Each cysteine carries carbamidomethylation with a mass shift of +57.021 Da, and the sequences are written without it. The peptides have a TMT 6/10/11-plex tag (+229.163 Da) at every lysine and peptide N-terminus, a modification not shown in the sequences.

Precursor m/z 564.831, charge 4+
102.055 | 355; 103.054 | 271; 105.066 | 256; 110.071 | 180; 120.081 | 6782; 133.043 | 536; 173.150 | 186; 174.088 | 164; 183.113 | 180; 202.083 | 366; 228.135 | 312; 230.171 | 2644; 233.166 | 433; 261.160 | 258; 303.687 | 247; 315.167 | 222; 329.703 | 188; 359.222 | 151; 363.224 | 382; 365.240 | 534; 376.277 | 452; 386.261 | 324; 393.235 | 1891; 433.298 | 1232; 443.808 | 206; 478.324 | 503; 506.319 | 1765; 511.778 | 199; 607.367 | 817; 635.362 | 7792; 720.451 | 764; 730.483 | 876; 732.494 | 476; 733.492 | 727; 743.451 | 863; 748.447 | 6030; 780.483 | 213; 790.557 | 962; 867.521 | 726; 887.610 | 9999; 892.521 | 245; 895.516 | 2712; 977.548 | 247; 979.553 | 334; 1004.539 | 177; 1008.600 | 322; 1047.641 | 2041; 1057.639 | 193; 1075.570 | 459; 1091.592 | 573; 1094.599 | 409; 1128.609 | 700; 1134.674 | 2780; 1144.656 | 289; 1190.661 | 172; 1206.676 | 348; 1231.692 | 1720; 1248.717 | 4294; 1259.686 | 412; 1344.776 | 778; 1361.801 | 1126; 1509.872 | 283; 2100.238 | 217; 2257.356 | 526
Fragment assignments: y(1) +K 376.277 | y(2) +G 433.298 | y(3) +K 790.557 | y(4) +P 887.610 | y(5) +C 1047.641 | y(6) +S 1134.674 | y(7) +N 1248.717 | y(8) +L 1361.801 | b(1) +Y 393.235 | b(2) +I 506.319 | b(3) +E 635.362 | b(4) +L 748.447 | b(5) +F 895.516 | b(6) +L 1008.600 | y(7)-NH3 1231.692 | y(8)-NH3 1344.776 | a(1) 365.240 | a(2) 478.324 | a(3) 607.367 | a(4) 720.451 | a(5) 867.521 | internal NS-CO 174.088 | internal NS 202.083 | internal LN 228.135 | internal LF-CO 233.166 | internal LF 261.160 | internal LNS 315.167 | imm. E 102.055 | imm. F 120.081 | imm. C(cam) 133.043 | tag ion 230.171
Candidate: YIELFLNSCPKGK [confident, 99%]
Modifications: only the fixed ones
Formula: C96[13C]12H173N20[15N]3O26S
Bonds covered: 12 of 12
Taxon: Homo sapiens
Measured neutral mass: 2255.295 Da
Stretches of unproven order: none

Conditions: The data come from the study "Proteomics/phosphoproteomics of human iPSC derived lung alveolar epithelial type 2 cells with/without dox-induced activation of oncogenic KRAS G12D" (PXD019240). The sample is from Homo sapiens. The proteins were cleaved with trypsin. The data come from Q Exactive HF-X. Multiply charged fragments may be listed at their singly charged m/z, since the data were charge-deconvoluted.